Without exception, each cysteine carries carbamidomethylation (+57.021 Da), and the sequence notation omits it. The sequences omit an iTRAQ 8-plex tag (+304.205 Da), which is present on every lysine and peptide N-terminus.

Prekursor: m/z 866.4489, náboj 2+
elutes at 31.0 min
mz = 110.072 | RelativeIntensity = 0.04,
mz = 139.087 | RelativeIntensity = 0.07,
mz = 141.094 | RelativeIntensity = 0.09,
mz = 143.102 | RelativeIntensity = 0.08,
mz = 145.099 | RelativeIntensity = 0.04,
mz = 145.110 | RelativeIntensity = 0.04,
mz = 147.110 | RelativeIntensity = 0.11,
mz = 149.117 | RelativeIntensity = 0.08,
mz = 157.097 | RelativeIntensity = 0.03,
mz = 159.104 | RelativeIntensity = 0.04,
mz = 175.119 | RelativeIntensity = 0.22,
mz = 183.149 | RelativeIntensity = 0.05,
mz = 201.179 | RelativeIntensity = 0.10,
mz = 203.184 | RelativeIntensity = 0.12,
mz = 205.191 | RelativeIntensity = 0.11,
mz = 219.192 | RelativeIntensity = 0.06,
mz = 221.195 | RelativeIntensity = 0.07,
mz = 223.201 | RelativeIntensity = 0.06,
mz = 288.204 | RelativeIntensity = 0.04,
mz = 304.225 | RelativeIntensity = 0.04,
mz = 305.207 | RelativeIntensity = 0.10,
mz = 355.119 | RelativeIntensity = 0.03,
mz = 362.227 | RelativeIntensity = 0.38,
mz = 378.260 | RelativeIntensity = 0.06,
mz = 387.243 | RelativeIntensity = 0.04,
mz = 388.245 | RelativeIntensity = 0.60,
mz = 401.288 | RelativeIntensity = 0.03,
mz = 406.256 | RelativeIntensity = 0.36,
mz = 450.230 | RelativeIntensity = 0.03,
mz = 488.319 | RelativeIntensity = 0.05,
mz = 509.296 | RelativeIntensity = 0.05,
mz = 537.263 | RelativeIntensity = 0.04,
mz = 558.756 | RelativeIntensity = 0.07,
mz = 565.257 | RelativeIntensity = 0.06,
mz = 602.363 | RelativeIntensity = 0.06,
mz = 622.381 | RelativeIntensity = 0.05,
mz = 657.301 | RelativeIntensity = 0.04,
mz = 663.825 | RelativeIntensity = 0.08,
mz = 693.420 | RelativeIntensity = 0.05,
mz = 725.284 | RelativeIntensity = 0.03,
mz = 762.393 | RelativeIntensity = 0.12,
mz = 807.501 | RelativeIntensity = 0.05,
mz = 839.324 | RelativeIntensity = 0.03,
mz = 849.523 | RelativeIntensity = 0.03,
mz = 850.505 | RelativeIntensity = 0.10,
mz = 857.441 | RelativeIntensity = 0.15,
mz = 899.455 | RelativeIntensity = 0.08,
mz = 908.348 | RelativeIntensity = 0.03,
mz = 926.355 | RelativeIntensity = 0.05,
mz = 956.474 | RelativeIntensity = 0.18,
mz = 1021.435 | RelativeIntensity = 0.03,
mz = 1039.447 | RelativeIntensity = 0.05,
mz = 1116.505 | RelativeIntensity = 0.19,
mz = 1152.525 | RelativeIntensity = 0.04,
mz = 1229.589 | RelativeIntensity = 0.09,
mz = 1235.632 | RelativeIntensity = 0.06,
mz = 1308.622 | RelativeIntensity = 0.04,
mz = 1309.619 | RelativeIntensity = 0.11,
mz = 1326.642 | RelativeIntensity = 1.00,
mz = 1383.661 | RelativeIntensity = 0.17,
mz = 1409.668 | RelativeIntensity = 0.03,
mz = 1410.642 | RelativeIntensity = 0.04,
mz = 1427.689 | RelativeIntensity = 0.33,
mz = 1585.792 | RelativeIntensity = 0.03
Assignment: TPLCGHCNSIIR (near certain, 99%)
Modified residues: only the fixed ones; Formula: C65[13C]7H122N23[15N]O21S2; Calculated mass: 1730.8863 Da; Bond coverage: 11 of 11; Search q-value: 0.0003; Observed mass: 1730.883 Da
Labelled peaks:
- 110.07: immonium H
- 175.12: y1
- 288.20: y2
- 355.12: internal CGH
- 401.29: y3
- 450.23: y7 2+
- 488.32: y4
- 558.76: y9 2+
- 565.26: internal PLCGH
- 602.36: y5
- 657.30: b9-H2O 2+
- 663.83: y11 2+
- 725.28: internal PLCGHC
- 762.39: y6
- 857.44: prec-H2O 2+
- 899.46: y7
- 956.47: y8
- 1116.51: y9
- 1229.59: y10
- 1308.62: y11-H2O
- 1309.62: y11-NH3
- 1326.64: y11

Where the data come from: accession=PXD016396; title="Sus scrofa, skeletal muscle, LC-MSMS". The biological material was derived from Sus scrofa domesticus. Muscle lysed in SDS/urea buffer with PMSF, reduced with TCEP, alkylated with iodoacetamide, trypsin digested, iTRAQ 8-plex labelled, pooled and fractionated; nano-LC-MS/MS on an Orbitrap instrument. Conditions of this sample: run type: fraction series; strain: Duroc x Landrace x Large White crossbred; material: longissimus dorsi skeletal muscle; multiplexed diets: control (1.31% lysine), lysine deficiency (0.83% lysine), lysine rescue, pooled reference; fraction: 8. The protease here was trypsin. Instrument = Orbitrap Fusion; fragmentation = HCD.